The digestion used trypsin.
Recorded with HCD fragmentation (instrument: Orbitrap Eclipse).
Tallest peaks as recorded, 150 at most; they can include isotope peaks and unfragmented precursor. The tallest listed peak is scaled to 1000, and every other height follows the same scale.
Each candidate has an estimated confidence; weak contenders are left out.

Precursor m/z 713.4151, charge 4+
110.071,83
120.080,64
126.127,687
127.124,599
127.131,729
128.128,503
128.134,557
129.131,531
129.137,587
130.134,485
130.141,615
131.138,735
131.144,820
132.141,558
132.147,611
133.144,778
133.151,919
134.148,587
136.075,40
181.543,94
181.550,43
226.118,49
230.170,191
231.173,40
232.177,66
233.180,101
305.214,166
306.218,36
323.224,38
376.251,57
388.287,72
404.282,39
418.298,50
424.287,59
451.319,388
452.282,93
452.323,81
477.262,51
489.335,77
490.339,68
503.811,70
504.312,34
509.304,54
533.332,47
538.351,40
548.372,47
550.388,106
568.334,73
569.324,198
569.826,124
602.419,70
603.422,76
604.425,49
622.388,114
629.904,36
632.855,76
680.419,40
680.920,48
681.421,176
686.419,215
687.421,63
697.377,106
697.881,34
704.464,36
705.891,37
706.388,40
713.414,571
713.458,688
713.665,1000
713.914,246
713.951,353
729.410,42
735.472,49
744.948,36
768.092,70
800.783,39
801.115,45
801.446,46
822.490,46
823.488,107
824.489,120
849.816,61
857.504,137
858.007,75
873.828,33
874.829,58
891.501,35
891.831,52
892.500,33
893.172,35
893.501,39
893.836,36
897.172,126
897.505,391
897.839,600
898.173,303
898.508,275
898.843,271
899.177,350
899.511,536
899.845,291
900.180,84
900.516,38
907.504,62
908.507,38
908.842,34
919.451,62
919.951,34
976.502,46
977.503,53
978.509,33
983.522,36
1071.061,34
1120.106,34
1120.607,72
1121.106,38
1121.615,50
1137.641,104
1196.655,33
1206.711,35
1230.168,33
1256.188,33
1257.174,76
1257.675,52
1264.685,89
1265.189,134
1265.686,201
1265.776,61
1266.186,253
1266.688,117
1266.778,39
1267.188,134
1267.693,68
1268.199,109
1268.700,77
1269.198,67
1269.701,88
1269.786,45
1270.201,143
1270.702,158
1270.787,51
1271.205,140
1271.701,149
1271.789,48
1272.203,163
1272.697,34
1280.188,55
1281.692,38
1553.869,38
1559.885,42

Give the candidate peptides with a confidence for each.
[TMTpro]-FGIIMRDPQTEEFK[TMTpro]VK[TMTpro] (confident)

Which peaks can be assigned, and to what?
{"451.319": "y(1) +K[TMTpro]", "550.388": "y(2) +V", "629.904": "y(5)^2 +EFK[TMTpro]", "744.948": "y(7)^2 +TE", "857.504": "y(9)^2 +PQ", "452.282": "b(1) +[TMTpro]-F", "509.304": "b(2) +G", "622.388": "b(3) +I", "735.472": "b(4) +I", "1137.641": "b(7) +MRD", "569.324": "b(7)^2", "800.783": "b(15)^3", "1120.607": "b(7)-17", "424.287": "a(1)", "713.414": "precursor^4", "120.080": "F immonium", "305.214": "whole tag", "126.127": "reporter", "127.124": "reporter", "127.131": "reporter", "128.128": "reporter", "128.134": "reporter", "129.131": "reporter", "129.137": "reporter", "130.134": "reporter", "130.141": "reporter", "131.138": "reporter", "131.144": "reporter", "132.141": "reporter", "132.147": "reporter", "133.144": "reporter", "133.151": "reporter", "134.148": "reporter", "306.218": "whole tag+i", "452.323": "y(1)+i", "569.826": "b(7)^2+i", "713.665": "precursor^4+i", "713.914": "precursor^4+2i", "801.115": "b(15)^3+i", "801.446": "b(15)^3+2i", "858.007": "y(9)^2+i", "1121.615": "b(7)-17+i"}